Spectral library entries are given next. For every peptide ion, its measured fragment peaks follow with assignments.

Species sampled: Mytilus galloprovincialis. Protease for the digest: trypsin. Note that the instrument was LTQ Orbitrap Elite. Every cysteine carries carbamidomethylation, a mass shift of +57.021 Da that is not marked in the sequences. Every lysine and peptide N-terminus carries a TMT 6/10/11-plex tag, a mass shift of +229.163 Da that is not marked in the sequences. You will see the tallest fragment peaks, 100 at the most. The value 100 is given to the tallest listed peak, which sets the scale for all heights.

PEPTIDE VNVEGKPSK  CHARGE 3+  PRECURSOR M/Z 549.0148
1645.023 10 precursor, 1489.906 28, 1486.899 18, 1454.407 1, 1415.855 6, 1396.776 1, 1360.207 1, 1336.790 12, 1334.771 6, 1332.757 4,
1330.772 14, 1328.748 6, 1318.750 2, 1316.789 10 y8, 1283.737 2, 1261.730 1, 1258.725 1, 1202.748 4 y7, 1173.622 1, 1162.661 2,
1159.652 3, 1130.636 2, 1103.665 3, 1057.673 4, 1048.631 1, 1040.597 1, 974.640 9 y5, 949.562 2, 946.647 1, 946.553 3,
931.552 11, 929.538 5, 927.547 5, 903.549 3, 899.541 3, 874.742 1, 864.818 1, 819.514 4, 817.509 4, 816.511 1,
757.446 3, 728.418 6 b5, 697.639 1, 696.347 1, 676.777 1, 671.392 11 b4, 667.982 1, 666.400 1, 644.385 3, 643.399 3 a4,
560.361 45 y3, 552.343 2 y6^2, 544.328 2, 543.840 2 y6-17^2, 542.350 6 b3, 514.355 6 a3, 463.310 3 y2, 443.281 14 b2, 415.287 4 a2, 406.242 2,
402.234 2, 376.276 6 y1, 349.305 2, 346.264 2, 330.270 2, 329.239 14 b1, 317.259 3, 313.243 5, 311.239 1, 309.245 4,
301.244 15 a1, 289.163 1, 287.155 1, 285.156 1, 261.269 52, 259.262 56, 257.268 46, 257.256 74, 255.261 68, 253.255 74,
253.242 41, 251.248 100, 248.181 1, 230.170 74 whole tag, 229.167 2, 214.119 3, 188.160 5, 186.153 4, 186.124 4, 176.160 2,
175.120 1, 173.150 4, 158.130 1, 147.125 1
Confidence: 0.99